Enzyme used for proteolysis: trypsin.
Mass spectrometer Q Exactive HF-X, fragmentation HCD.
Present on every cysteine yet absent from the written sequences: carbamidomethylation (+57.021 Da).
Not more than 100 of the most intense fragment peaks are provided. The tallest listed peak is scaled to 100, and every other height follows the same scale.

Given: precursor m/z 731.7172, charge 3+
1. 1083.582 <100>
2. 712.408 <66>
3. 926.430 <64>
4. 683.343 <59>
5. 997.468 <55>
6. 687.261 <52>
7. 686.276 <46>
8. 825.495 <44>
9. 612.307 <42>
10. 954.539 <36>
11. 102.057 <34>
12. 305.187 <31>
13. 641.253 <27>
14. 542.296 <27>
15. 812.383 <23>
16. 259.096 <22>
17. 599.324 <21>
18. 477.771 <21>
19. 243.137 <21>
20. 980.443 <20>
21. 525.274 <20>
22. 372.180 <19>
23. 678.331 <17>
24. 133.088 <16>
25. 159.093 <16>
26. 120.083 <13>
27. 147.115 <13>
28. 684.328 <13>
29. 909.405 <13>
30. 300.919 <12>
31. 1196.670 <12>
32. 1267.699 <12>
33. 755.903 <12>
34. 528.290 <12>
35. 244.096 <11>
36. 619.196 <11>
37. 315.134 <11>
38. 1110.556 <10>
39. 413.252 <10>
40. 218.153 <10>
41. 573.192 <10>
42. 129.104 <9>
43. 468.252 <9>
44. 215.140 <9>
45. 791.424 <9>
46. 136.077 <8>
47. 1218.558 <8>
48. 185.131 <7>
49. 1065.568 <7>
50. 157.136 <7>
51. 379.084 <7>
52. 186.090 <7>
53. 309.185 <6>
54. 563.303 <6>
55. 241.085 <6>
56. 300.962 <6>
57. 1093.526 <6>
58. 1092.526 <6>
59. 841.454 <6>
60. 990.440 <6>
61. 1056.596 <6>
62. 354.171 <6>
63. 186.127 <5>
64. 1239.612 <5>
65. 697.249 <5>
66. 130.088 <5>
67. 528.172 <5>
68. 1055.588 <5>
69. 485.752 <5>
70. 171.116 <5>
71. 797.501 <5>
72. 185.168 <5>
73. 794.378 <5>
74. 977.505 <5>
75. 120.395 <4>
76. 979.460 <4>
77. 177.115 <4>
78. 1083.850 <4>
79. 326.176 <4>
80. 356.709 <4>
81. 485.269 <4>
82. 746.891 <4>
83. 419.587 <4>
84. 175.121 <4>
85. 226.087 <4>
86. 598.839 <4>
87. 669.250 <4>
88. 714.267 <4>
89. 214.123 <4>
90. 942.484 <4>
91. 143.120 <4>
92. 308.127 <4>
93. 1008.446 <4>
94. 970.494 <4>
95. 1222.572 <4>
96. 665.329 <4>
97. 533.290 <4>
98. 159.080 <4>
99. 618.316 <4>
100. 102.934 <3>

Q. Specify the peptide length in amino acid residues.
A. The peptide has 20 residues.

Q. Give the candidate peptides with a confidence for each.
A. ERLEAILEELANEASGYSAK (very high, 98%)

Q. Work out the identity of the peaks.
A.
a1	102.057
y1-H2O	129.104
y1-NH3	130.088
imm Y	136.077
y1	147.115
AI-CO internal	157.136
AS internal	159.080
AI internal	185.131
AN internal	186.090
LE-CO internal	215.140
y2	218.153
NE-H2O internal	226.087
EE-H2O internal	241.085
LE internal	243.137
NE internal	244.096
EE internal	259.096
y3	305.187
SGY internal	308.127
ANE internal	315.134
LEE-H2O internal	354.171
b6(2+)	356.709
LEE internal	372.180
b7(2+)	413.252
y4	468.252
b8(2+)	477.771
ILEE internal	485.269
y5	525.274
b4	528.290
b9-H2O(2+)	533.290
b9(2+)	542.296
b10(2+)	598.839
b5	599.324
y6	612.307
y7-H2O	665.329
y7	683.343
b6	712.408
b13-H2O(2+)	746.891
b13(2+)	755.903
b14(2+)	791.424
y8-H2O	794.378
a7	797.501
y8	812.383
b7	825.495
y9-NH3	909.405
y9	926.430
b8	954.539
y10-H2O	979.460
y10-NH3	980.443
y10	997.468
a9	1055.588
a9+i	1056.596
b9-H2O	1065.568
b9	1083.582
y11-NH3	1093.526
y11	1110.556
b10	1196.670
y12-NH3	1222.572
y12	1239.612
b11	1267.699
Further peaks fit a co-eluting peptide: FFVDHSADAIDWLDSMGIR (3+), giving y1 175.121, y5 563.303, y6 678.331, y8 977.505, b9 990.440, y9 1092.526, b11 1218.558